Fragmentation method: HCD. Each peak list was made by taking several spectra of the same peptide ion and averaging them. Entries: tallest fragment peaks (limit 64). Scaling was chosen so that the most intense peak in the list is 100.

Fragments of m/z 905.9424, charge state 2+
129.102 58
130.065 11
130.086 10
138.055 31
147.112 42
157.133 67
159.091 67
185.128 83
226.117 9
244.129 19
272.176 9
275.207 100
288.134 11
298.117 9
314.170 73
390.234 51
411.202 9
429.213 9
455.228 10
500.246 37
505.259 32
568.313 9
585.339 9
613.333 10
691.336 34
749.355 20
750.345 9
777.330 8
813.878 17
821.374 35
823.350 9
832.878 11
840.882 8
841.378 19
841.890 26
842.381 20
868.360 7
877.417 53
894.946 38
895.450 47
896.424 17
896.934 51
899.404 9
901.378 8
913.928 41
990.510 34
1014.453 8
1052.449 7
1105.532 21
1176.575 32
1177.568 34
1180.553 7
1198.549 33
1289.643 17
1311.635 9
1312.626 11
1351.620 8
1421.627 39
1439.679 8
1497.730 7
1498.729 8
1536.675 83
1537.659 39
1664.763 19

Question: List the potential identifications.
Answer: ALEWLADIWWDDKK + a sodium ion in place of a proton (+21.982 Da) (site open) (confidence 0.99)

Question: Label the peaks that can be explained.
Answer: 129.10 -> y1-18, 130.09 -> y1-17, 147.11 -> y1, 157.13 -> a2, 159.09 -> imm(W), 185.13 -> b2, 244.13 -> int. DK, 275.21 -> y2, 390.23 -> y3, 505.26 -> y4, 691.34 -> y5, 813.88 -> y12^2, 821.37 -> b7, 832.88 -> b13^2, 877.42 -> y6, 896.93 -> precursor-18^2, 990.51 -> y7, 1105.53 -> y8, 1176.58 -> y9, 1177.57 -> y9 M+1, 1289.64 -> y10, 1421.63 -> b11, 1536.68 -> b12, 1537.66 -> b12 M+1, 1664.76 -> b13

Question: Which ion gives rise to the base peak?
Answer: m/z 275.207 is identified as y2, representing the last 2 residues (KK), charge 1+.

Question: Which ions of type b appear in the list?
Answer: b2, b7, b11, b12 and b13.